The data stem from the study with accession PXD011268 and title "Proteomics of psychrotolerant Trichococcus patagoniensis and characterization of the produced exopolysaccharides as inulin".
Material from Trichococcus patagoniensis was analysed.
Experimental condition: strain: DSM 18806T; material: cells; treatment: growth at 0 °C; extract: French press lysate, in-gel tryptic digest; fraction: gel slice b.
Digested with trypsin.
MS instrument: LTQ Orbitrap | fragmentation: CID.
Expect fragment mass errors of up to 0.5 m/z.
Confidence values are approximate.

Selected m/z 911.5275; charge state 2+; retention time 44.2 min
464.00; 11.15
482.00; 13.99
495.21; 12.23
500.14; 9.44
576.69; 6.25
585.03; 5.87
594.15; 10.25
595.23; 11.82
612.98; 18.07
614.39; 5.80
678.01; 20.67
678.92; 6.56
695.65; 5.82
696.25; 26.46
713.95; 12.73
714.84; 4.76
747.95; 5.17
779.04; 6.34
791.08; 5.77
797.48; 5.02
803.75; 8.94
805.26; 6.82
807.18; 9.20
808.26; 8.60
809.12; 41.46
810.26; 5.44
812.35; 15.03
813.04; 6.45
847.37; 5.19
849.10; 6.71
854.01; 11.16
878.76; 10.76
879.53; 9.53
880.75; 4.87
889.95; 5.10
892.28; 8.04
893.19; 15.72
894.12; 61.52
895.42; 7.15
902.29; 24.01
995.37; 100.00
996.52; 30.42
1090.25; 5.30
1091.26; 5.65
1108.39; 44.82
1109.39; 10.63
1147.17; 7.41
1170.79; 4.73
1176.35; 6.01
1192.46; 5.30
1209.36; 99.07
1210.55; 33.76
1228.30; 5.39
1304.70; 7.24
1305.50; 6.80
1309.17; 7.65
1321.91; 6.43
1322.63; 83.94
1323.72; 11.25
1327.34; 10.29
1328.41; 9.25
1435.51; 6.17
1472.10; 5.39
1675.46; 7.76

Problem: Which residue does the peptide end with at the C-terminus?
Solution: K = lysine.

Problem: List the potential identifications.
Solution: {"PTTSILTITSNVVYGKK": 0.99}

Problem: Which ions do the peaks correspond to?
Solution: 482.00 [b5-H2O] | 495.21 [y4] | 500.14 [b5] | 585.03 [a6] | 594.15 [y5] | 595.23 [b6-H2O] | 612.98 [b6] | 696.25 [b7-H2O] | 713.95 [b7] | 714.84 [b7 13C] | 807.18 [y7] | 809.12 [b8-H2O] | 810.26 [b8-H2O 13C] | 812.35 [y15²⁺] | 854.01 [y16-H2O²⁺] | 894.12 [y8] | 902.29 [precursor-H2O²⁺] | 995.37 [y9] | 996.52 [y9 13C] | 1090.25 [y10-H2O] | 1091.26 [y10-NH3] | 1108.39 [y10] | 1109.39 [y10 13C] | 1192.46 [y11-NH3] | 1209.36 [y11] | 1210.55 [y11 13C] | 1228.30 [b12] | 1322.63 [y12] | 1323.72 [y12 13C] | 1327.34 [b13] | 1328.41 [b13 13C] | 1435.51 [y13]